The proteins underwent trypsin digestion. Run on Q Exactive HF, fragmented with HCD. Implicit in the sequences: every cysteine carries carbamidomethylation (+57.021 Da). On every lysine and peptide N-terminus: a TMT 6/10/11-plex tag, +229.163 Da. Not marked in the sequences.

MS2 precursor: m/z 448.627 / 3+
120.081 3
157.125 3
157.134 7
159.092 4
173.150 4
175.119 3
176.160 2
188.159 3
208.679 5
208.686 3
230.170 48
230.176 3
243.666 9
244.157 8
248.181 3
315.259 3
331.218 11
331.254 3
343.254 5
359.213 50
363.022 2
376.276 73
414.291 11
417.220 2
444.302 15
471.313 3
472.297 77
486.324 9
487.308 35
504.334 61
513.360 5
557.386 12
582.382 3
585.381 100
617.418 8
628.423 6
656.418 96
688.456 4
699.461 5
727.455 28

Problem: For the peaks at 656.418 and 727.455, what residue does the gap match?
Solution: A gap of 71.037 fits alanine (A), residue mass 71.037.

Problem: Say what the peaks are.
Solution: y(1) +K (376.276), y(2) +Q (504.334), y(3) +L (617.418), y(4) +A (688.456), b(1) +E (359.213), b(2) +L (472.297), b(3) +L (585.381), b(4) +A (656.418), b(5) +A (727.455), y(2)-H2O (486.324), y(2)-NH3 (487.308), y(2)-NH3++ (244.157), a(1) (331.218), a(2) (444.302), a(3) (557.386), a(4) (628.423), a(5) (699.461), intact tag (230.170)

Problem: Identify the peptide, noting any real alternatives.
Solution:
1. ELLAALQK: firm